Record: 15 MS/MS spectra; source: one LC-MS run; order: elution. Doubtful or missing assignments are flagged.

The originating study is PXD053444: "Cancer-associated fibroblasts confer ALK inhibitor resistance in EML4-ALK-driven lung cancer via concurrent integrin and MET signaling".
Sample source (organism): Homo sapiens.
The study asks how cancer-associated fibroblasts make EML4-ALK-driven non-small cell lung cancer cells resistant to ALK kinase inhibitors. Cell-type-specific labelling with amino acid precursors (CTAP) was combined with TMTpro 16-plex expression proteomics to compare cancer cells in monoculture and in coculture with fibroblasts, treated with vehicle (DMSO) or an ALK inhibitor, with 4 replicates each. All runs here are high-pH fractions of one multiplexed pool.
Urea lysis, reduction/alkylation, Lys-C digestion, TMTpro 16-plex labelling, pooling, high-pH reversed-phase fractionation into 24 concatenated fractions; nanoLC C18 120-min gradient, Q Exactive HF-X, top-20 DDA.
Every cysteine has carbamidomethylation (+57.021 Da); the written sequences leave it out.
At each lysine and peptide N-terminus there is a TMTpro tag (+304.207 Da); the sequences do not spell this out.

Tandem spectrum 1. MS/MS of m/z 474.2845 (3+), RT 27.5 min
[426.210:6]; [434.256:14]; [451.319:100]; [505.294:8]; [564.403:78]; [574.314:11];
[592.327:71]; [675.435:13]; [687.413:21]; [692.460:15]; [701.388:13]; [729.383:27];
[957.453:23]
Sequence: EASHQLK
Probability correct: 99%
PTMs: only the fixed ones
Intensity explained: 88%
Bonds covered: 6 of 6
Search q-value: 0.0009
Organism: Homo sapiens
Neutral mass: 1419.832 Da
Residues the ladder does not order: none
Labelled peaks:
[426.210:6] [?]; [434.256:14] [b1]; [451.319:100] [y1]; [505.294:8] [b2]; [564.403:78] [y2]; [574.314:11] [b3-H2O];
[592.327:71] [b3]; [675.435:13] [y3-NH3]; [687.413:21] [?]; [692.460:15] [y3]; [701.388:13] [a4]; [729.383:27] [b4];
[957.453:23] [?]

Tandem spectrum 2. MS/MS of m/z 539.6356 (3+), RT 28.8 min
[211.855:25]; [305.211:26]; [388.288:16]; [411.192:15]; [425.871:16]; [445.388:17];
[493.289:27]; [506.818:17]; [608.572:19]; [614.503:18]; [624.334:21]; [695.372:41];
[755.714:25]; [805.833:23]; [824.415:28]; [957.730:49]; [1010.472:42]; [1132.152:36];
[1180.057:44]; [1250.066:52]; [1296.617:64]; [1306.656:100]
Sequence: TSMAEGERK
Probability correct: 95%
PTMs: only the fixed ones
Intensity explained: 22%
Bonds covered: 5 of 8
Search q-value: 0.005
Organism: Homo sapiens
Neutral mass: 1615.885 Da
Residues the ladder does not order: T1-S2, G6-E7, R8-K9
Labelled peaks:
[211.855:25] [?]; [305.211:26] [?]; [388.288:16] [?]; [411.192:15] [?]; [425.871:16] [?]; [445.388:17] [?];
[493.289:27] [b2]; [506.818:17] [?]; [608.572:19] [?]; [614.503:18] [?]; [624.334:21] [b3]; [695.372:41] [b4];
[755.714:25] [?]; [805.833:23] [?]; [824.415:28] [b5]; [957.730:49] [?]; [1010.472:42] [b7]; [1132.152:36] [?];
[1180.057:44] [?]; [1250.066:52] [?]; [1296.617:64] [?]; [1306.656:100] [?]

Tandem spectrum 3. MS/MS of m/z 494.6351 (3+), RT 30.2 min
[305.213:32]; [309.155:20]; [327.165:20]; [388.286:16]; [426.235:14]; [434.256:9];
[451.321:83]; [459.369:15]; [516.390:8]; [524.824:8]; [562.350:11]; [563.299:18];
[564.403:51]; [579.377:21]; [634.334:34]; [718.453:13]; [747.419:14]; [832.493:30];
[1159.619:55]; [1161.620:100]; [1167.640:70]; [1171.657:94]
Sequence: EEAIRQK
Probability correct: 90%
PTMs: only the fixed ones
Intensity explained: 33%
Bonds covered: 6 of 6
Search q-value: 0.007
Neutral mass: 1480.883 Da
Residues the ladder does not order: none
Labelled peaks:
[305.213:32] [cleaved tag]; [309.155:20] [?]; [327.165:20] [?]; [388.286:16] [?]; [426.235:14] [?]; [434.256:9] [b1];
[451.321:83] [y1]; [459.369:15] [?]; [516.390:8] [?]; [524.824:8] [y6 2+]; [562.350:11] [y2-NH3]; [563.299:18] [b2];
[564.403:51] [?]; [579.377:21] [y2]; [634.334:34] [b3]; [718.453:13] [y3-NH3]; [747.419:14] [b4]; [832.493:30] [?];
[1159.619:55] [?]; [1161.620:100] [?]; [1167.640:70] [?]; [1171.657:94] [?]

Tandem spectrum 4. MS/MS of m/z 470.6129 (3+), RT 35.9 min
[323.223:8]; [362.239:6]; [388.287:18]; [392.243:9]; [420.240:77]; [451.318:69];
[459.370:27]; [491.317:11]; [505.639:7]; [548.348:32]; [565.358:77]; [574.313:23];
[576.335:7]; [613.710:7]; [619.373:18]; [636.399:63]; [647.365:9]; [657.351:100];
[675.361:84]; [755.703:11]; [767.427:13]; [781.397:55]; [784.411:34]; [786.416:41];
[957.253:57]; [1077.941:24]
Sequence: DPGTVANK
Probability correct: 99%
PTMs: only the fixed ones
Intensity explained: 60%
Bonds covered: 6 of 7
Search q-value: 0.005
Organism: Homo sapiens
Neutral mass: 1408.817 Da
Residues the ladder does not order: P2-G3
Labelled peaks:
[323.223:8] [?]; [362.239:6] [?]; [388.287:18] [?]; [392.243:9] [a1]; [420.240:77] [b1]; [451.318:69] [y1];
[459.370:27] [?]; [491.317:11] [?]; [505.639:7] [?]; [548.348:32] [?]; [565.358:77] [y2]; [574.313:23] [b3];
[576.335:7] [?]; [613.710:7] [?]; [619.373:18] [y3-NH3]; [636.399:63] [y3]; [647.365:9] [a4]; [657.351:100] [b4-H2O];
[675.361:84] [b4]; [755.703:11] [?]; [767.427:13] [?]; [781.397:55] [?]; [784.411:34] [?]; [786.416:41] [?];
[957.253:57] [?]; [1077.941:24] [?]

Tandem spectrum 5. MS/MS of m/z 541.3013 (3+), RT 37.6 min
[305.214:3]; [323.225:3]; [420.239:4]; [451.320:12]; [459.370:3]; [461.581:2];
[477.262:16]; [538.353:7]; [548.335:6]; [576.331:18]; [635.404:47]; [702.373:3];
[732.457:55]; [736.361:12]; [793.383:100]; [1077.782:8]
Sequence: DGVCGPPPSK
Probability correct: 99%
PTMs: only the fixed ones
Intensity explained: 93%
Bonds covered: 9 of 9
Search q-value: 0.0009
Organism: Homo sapiens
Neutral mass: 1620.882 Da
Residues the ladder does not order: none
Labelled peaks:
[305.214:3] [cleaved tag]; [323.225:3] [?]; [420.239:4] [b1]; [451.320:12] [y1]; [459.370:3] [?]; [461.581:2] [?];
[477.262:16] [b2]; [538.353:7] [y2]; [548.335:6] [a3]; [576.331:18] [b3]; [635.404:47] [y3]; [702.373:3] [?];
[732.457:55] [y4]; [736.361:12] [b4]; [793.383:100] [b5]; [1077.782:8] [?]

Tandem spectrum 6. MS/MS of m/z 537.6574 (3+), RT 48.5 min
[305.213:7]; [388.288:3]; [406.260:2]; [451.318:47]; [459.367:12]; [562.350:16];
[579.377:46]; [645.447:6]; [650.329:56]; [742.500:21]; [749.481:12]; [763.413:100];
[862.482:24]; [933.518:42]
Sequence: TEDIVAVQK
Probability correct: 99%
PTMs: only the fixed ones
Intensity explained: 89%
Bonds covered: 7 of 8
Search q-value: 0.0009
Organism: Homo sapiens
Neutral mass: 1609.950 Da
Residues the ladder does not order: E2-D3
Labelled peaks:
[305.213:7] [cleaved tag]; [388.288:3] [?]; [406.260:2] [b1]; [451.318:47] [y1]; [459.367:12] [?]; [562.350:16] [y2-NH3];
[579.377:46] [y2]; [645.447:6] [?]; [650.329:56] [b3]; [742.500:21] [?]; [749.481:12] [y4]; [763.413:100] [b4];
[862.482:24] [b5]; [933.518:42] [b6]

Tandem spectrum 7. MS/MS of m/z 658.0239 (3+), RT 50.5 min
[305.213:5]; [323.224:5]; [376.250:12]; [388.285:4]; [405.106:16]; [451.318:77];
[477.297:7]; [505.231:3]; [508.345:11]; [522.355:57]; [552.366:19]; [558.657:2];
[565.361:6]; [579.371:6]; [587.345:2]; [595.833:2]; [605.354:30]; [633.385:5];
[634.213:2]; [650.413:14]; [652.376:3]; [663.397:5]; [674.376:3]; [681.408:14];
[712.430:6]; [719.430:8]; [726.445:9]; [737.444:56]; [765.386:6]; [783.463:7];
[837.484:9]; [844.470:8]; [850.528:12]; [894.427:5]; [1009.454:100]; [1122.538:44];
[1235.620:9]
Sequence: ATQCEDLLSQAK
Probability correct: 99%
PTMs: only the fixed ones
Intensity explained: 79%
Bonds covered: 11 of 11
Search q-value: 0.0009
Organism: Homo sapiens
Neutral mass: 1971.050 Da
Residues the ladder does not order: none
Labelled peaks:
[305.213:5] [cleaved tag]; [323.224:5] [?]; [376.250:12] [b1]; [388.285:4] [?]; [405.106:16] [CED internal]; [451.318:77] [y1];
[477.297:7] [b2]; [505.231:3] [?]; [508.345:11] [?]; [522.355:57] [y2]; [552.366:19] [?]; [558.657:2] [?];
[565.361:6] [?]; [579.371:6] [?]; [587.345:2] [b3-H2O]; [595.833:2] [y8-NH3 2+]; [605.354:30] [b3]; [633.385:5] [y3-NH3];
[634.213:2] [?]; [650.413:14] [y3]; [652.376:3] [?]; [663.397:5] [?]; [674.376:3] [?]; [681.408:14] [?];
[712.430:6] [?]; [719.430:8] [y4-H2O]; [726.445:9] [?]; [737.444:56] [y4]; [765.386:6] [b4]; [783.463:7] [?];
[837.484:9] [?]; [844.470:8] [?]; [850.528:12] [y5]; [894.427:5] [b5]; [1009.454:100] [b6]; [1122.538:44] [b7];
[1235.620:9] [b8]

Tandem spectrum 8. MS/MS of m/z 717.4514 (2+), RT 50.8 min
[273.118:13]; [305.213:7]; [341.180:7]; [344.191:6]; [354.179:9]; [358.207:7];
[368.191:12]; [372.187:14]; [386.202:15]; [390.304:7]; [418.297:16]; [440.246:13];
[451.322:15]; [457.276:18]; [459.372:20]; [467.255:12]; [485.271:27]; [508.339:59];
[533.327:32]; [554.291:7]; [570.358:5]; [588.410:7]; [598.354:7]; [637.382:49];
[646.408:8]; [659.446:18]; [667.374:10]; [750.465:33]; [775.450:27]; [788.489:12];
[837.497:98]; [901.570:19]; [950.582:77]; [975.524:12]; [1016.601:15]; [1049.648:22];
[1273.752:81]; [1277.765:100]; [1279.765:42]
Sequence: IDIIHSK
Probability correct: 90%
PTMs: only the fixed ones
Intensity explained: 14%
Bonds covered: 4 of 6
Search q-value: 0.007
Organism: Homo sapiens
Neutral mass: 1432.888 Da
Residues the ladder does not order: I4-S6
Labelled peaks:
[273.118:13] [?]; [305.213:7] [cleaved tag]; [341.180:7] [?]; [344.191:6] [?]; [354.179:9] [?]; [358.207:7] [?];
[368.191:12] [?]; [372.187:14] [?]; [386.202:15] [?]; [390.304:7] [a1]; [418.297:16] [b1]; [440.246:13] [?];
[451.322:15] [y1]; [457.276:18] [?]; [459.372:20] [?]; [467.255:12] [?]; [485.271:27] [?]; [508.339:59] [?];
[533.327:32] [b2]; [554.291:7] [?]; [570.358:5] [?]; [588.410:7] [?]; [598.354:7] [?]; [637.382:49] [?];
[646.408:8] [b3]; [659.446:18] [?]; [667.374:10] [?]; [750.465:33] [?]; [775.450:27] [?]; [788.489:12] [y4];
[837.497:98] [?]; [901.570:19] [y5]; [950.582:77] [?]; [975.524:12] [?]; [1016.601:15] [y6]; [1049.648:22] [?];
[1273.752:81] [?]; [1277.765:100] [?]; [1279.765:42] [?]

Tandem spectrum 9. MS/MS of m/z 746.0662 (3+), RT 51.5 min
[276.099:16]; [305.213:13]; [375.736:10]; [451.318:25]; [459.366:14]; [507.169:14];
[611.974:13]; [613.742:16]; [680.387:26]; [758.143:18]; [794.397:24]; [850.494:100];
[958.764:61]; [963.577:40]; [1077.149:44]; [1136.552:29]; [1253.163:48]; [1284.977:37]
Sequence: VCTELDNHLGINDK
Probability correct: 90%
PTMs: only the fixed ones
Intensity explained: 47%
Bonds covered: 6 of 13
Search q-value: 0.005
Organism: Homo sapiens
Neutral mass: 2235.177 Da
Residues the ladder does not order: V1-E4, L5-N7, G10-I11, N12-D13
Labelled peaks:
[276.099:16] [?]; [305.213:13] [cleaved tag]; [375.736:10] [?]; [451.318:25] [y1]; [459.366:14] [?]; [507.169:14] [?];
[611.974:13] [?]; [613.742:16] [?]; [680.387:26] [y3]; [758.143:18] [?]; [794.397:24] [b4]; [850.494:100] [y5];
[958.764:61] [?]; [963.577:40] [y6]; [1077.149:44] [?]; [1136.552:29] [b7]; [1253.163:48] [?]; [1284.977:37] [?]

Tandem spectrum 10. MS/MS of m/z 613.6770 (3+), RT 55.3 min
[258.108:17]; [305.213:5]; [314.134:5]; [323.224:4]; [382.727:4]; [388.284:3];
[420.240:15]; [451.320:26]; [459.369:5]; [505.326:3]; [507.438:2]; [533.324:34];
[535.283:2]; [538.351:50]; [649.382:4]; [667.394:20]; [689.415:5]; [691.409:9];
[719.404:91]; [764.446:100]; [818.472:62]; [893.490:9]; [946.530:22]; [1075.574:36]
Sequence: DIWVQEPESK
Probability correct: 99%
PTMs: only the fixed ones
Intensity explained: 96%
Bonds covered: 9 of 9
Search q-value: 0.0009
Organism: Homo sapiens
Neutral mass: 1838.009 Da
Residues the ladder does not order: none
Labelled peaks:
[258.108:17] [QE internal]; [305.213:5] [cleaved tag]; [314.134:5] [PES internal]; [323.224:4] [?]; [382.727:4] [y4 2+]; [388.284:3] [?];
[420.240:15] [b1]; [451.320:26] [y1]; [459.369:5] [?]; [505.326:3] [a2]; [507.438:2] [?]; [533.324:34] [b2];
[535.283:2] [?]; [538.351:50] [y2]; [649.382:4] [y3-H2O]; [667.394:20] [y3]; [689.415:5] [?]; [691.409:9] [a3];
[719.404:91] [b3]; [764.446:100] [y4]; [818.472:62] [b4]; [893.490:9] [y5]; [946.530:22] [b5]; [1075.574:36] [b6]

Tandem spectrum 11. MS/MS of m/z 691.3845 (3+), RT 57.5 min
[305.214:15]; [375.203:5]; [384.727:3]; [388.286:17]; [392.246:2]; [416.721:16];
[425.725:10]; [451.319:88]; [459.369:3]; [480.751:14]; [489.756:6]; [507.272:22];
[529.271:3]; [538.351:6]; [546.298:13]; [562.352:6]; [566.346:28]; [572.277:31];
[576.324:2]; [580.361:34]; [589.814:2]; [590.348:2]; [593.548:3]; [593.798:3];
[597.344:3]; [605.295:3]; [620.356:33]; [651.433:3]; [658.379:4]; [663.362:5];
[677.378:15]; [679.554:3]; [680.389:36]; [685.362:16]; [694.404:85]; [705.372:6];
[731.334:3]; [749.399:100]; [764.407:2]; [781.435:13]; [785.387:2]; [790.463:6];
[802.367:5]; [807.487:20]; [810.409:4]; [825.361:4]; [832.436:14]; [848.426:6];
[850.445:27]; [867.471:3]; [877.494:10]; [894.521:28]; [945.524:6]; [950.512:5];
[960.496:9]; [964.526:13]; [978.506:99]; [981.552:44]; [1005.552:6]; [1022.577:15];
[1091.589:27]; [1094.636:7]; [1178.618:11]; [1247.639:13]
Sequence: SDLETQISSLNEK
Probability correct: 99%
PTMs: only the fixed ones
Intensity explained: 70%
Bonds covered: 12 of 12
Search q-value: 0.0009
Organism: Homo sapiens
Neutral mass: 2071.132 Da
Residues the ladder does not order: none
Labelled peaks:
[305.214:15] [cleaved tag]; [375.203:5] [?]; [384.727:3] [?]; [388.286:17] [?]; [392.246:2] [b1]; [416.721:16] [?];
[425.725:10] [?]; [451.319:88] [y1]; [459.369:3] [?]; [480.751:14] [?]; [489.756:6] [?]; [507.272:22] [b2];
[529.271:3] [?]; [538.351:6] [?]; [546.298:13] [?]; [562.352:6] [y2-H2O]; [566.346:28] [?]; [572.277:31] [?];
[576.324:2] [?]; [580.361:34] [y2]; [589.814:2] [?]; [590.348:2] [?]; [593.548:3] [?]; [593.798:3] [?];
[597.344:3] [?]; [605.295:3] [?]; [620.356:33] [b3]; [651.433:3] [?]; [658.379:4] [?]; [663.362:5] [?];
[677.378:15] [y3-NH3]; [679.554:3] [?]; [680.389:36] [?]; [685.362:16] [?]; [694.404:85] [y3]; [705.372:6] [?];
[731.334:3] [?]; [749.399:100] [b4]; [764.407:2] [?]; [781.435:13] [?]; [785.387:2] [?]; [790.463:6] [y4-NH3];
[802.367:5] [?]; [807.487:20] [y4]; [810.409:4] [?]; [825.361:4] [?]; [832.436:14] [b5-H2O]; [848.426:6] [?];
[850.445:27] [b5]; [867.471:3] [?]; [877.494:10] [y5-NH3]; [894.521:28] [y5]; [945.524:6] [?]; [950.512:5] [a6];
[960.496:9] [b6-H2O]; [964.526:13] [y6-NH3]; [978.506:99] [b6]; [981.552:44] [y6]; [1005.552:6] [?]; [1022.577:15] [?];
[1091.589:27] [b7]; [1094.636:7] [y7]; [1178.618:11] [b8]; [1247.639:13] [b9-H2O]

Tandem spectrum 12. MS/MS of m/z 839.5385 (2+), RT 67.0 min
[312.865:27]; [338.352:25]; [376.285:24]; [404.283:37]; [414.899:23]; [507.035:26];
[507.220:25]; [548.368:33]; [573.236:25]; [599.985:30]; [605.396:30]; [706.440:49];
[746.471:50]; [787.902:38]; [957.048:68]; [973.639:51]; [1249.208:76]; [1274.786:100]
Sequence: VLTQLITGPK
Probability correct: 80%
Neutral mass: 1677.062 Da
Labelled peaks:
[312.865:27] [?]; [338.352:25] [?]; [376.285:24] [a1]; [404.283:37] [b1]; [414.899:23] [?]; [507.035:26] [?];
[507.220:25] [?]; [548.368:33] [y2]; [573.236:25] [?]; [599.985:30] [?]; [605.396:30] [y3]; [706.440:49] [y4];
[746.471:50] [b4]; [787.902:38] [?]; [957.048:68] [?]; [973.639:51] [?]; [1249.208:76] [?]; [1274.786:100] [y9]

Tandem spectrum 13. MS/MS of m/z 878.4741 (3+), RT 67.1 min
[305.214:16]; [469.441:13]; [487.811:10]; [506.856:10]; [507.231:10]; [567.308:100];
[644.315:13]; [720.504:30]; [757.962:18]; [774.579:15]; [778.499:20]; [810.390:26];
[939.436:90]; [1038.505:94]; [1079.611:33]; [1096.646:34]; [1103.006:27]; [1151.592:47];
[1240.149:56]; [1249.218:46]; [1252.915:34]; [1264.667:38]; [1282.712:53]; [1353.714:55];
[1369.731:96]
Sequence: FDGGEEVLISGEFNDLRK
Probability correct: 99%
PTMs: only the fixed ones
Intensity explained: 67%
Bonds covered: 9 of 17
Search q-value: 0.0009
Organism: Homo sapiens
Neutral mass: 2632.400 Da
Residues the ladder does not order: F1-D2, G3-E5, G11-E12, F13-D15, L16-K18
Labelled peaks:
[305.214:16] [cleaved tag]; [469.441:13] [?]; [487.811:10] [?]; [506.856:10] [?]; [507.231:10] [?]; [567.308:100] [b2];
[644.315:13] [?]; [720.504:30] [y3]; [757.962:18] [?]; [774.579:15] [?]; [778.499:20] [?]; [810.390:26] [b5];
[939.436:90] [b6]; [1038.505:94] [b7]; [1079.611:33] [y6-NH3]; [1096.646:34] [y6]; [1103.006:27] [?]; [1151.592:47] [b8];
[1240.149:56] [?]; [1249.218:46] [?]; [1252.915:34] [?]; [1264.667:38] [b9]; [1282.712:53] [y8]; [1353.714:55] [?];
[1369.731:96] [y9]

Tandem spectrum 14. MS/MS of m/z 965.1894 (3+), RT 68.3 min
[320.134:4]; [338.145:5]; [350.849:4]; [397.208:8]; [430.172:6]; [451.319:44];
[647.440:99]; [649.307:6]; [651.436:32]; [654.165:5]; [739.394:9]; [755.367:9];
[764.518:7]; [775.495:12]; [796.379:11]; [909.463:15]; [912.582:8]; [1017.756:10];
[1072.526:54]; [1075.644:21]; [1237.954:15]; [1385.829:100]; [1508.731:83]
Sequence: DNDFIYHEAVPALDTLQPVK
Probability correct: 90%
PTMs: only the fixed ones
Intensity explained: 79%
Bonds covered: 8 of 19
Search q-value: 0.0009
Organism: Homo sapiens
Neutral mass: 2892.546 Da
Residues the ladder does not order: D1-D3, H7-V10, P11-L16, P18-V19
Labelled peaks:
[320.134:4] [HEA-H2O internal]; [338.145:5] [HEA internal]; [350.849:4] [?]; [397.208:8] [EAVP internal]; [430.172:6] [YHE internal]; [451.319:44] [y1];
[647.440:99] [y3]; [649.307:6] [b3]; [651.436:32] [?]; [654.165:5] [?]; [739.394:9] [?]; [755.367:9] [?];
[764.518:7] [?]; [775.495:12] [y4]; [796.379:11] [b4]; [909.463:15] [b5]; [912.582:8] [?]; [1017.756:10] [?];
[1072.526:54] [b6]; [1075.644:21] [?]; [1237.954:15] [?]; [1385.829:100] [y10]; [1508.731:83] [b10]

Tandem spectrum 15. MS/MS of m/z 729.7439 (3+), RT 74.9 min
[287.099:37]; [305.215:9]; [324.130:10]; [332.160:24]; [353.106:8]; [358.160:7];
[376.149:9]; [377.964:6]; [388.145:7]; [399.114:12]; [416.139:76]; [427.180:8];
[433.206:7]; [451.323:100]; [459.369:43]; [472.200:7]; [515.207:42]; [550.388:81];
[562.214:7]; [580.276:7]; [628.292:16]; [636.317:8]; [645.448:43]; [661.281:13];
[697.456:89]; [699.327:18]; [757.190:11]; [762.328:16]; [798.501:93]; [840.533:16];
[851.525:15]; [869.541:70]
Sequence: unidentified
Neutral mass: 2186.210 Da